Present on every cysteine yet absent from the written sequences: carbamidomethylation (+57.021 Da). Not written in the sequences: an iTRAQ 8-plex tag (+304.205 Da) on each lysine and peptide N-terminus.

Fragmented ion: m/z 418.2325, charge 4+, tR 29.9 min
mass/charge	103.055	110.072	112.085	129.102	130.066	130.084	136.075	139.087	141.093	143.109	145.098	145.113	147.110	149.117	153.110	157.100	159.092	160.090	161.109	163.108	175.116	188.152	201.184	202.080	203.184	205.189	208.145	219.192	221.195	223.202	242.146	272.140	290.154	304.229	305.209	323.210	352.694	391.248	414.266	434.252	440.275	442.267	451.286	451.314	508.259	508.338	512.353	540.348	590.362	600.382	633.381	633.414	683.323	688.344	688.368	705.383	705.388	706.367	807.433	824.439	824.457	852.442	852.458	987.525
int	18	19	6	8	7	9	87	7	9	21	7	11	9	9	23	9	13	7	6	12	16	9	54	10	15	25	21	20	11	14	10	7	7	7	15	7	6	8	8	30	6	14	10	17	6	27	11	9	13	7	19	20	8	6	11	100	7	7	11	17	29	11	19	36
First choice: ERDFYFGK
P(correct): 0.99
Next best: none close
Precursor error: -4.6 ppm | Intensity explained: 35% | Bond coverage: 7 of 7 | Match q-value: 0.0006 | Residues the ladder does not order: none
Ion assignments:
451.314 y1 +K
508.338 y2 +G
434.252 b1 +E
590.362 b2 +R
705.383 b3 +D
852.458 b4 +F
508.259 b5^2 +Y
688.368 b3-NH3
824.457 a4
112.085 imm R-NH3
136.075 imm Y
305.209 tag ion

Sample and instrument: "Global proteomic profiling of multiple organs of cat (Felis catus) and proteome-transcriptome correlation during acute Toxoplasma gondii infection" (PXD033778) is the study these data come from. The biological source of the sample is Felis catus. The peptides come from proteins digested with trypsin. Measured on TripleTOF 5600.